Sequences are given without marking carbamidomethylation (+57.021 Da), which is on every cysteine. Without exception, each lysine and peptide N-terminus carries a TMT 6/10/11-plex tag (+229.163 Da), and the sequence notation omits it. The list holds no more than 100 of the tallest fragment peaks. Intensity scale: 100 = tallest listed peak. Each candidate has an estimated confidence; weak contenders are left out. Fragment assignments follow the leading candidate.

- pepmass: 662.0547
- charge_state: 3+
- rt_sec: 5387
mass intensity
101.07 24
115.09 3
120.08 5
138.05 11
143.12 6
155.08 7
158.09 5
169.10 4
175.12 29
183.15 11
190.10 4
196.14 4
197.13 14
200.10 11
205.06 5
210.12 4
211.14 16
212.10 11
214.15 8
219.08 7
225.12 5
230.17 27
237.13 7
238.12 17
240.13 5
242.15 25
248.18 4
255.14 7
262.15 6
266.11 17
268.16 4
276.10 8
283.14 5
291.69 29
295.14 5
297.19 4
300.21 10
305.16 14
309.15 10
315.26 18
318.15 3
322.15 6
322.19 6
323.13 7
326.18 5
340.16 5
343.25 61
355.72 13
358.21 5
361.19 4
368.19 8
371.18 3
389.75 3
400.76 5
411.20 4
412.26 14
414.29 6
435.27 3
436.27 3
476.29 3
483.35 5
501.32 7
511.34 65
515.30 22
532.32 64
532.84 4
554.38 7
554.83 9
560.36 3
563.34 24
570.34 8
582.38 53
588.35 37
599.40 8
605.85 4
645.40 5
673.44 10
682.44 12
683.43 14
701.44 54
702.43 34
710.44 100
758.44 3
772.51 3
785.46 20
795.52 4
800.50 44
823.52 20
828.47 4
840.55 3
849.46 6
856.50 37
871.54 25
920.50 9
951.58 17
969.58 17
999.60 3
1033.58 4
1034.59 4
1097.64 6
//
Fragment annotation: y1+ +R = 175.12; y2+ +F = 322.19; y3+ +L = 435.27; y4+ +P = 532.32; y5+ +I = 645.40; y6+ +G = 702.43; y7+ +M(ox) = 849.46; y8+ +A = 920.50; y9+ +I = 1033.58; b1+ +L = 343.25; b3+ +PA = 511.34; b4+ +A = 582.38; b5+ +Q = 710.44; b6+ +L = 823.52; b7+ +Q = 951.58; y1-NH3+ = 158.09; y2-NH3+ = 305.16; y4-NH3+ = 515.30; y7-CH4SO+ = 785.46; y8-CH4SO+ = 856.50; y9-CH4SO+ = 969.58; y10-CH4SO+ = 1097.64; a1+ = 315.26; a3+ = 483.35; a4+ = 554.38; a5+ = 682.44; a6+ = 795.52; internal PAA = 240.13; internal GIP = 268.16; internal AM(ox)G = 276.10; internal M(ox)GI = 318.15; internal PLF = 358.21; internal PAAQ = 368.19; Imm-Q = 101.07; Imm-F = 120.08; tag ion = 230.17; y9+ 13C = 1034.59
Peptide call: LPAAQLQIAM(ox)GIPLFR (99%)
Modified residues: oxidation on M10; Elemental formula: C89[13C]4H155N22[15N]O22S; From protein: Acetyl-CoA carboxylase 1 (Acaca, Q5SWU9); Precursor neutral mass: 1983.142 Da; Termini: one end was not made by the enzyme; Residues whose order the peaks leave open: P2-A3

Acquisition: Source species: Mus musculus. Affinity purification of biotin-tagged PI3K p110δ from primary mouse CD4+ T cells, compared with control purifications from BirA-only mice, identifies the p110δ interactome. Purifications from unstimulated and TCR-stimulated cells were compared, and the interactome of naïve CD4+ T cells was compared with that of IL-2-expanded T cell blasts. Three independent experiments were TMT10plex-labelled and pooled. Sample conditions: material: CD4+ T cell blasts; extract: streptavidin affinity purification; mixed: p110δ-AviTag vs control pull-down, unstimulated vs TCR-stimulated. The proteins underwent trypsin digestion. MS instrument: Q Exactive Plus | fragmentation: HCD.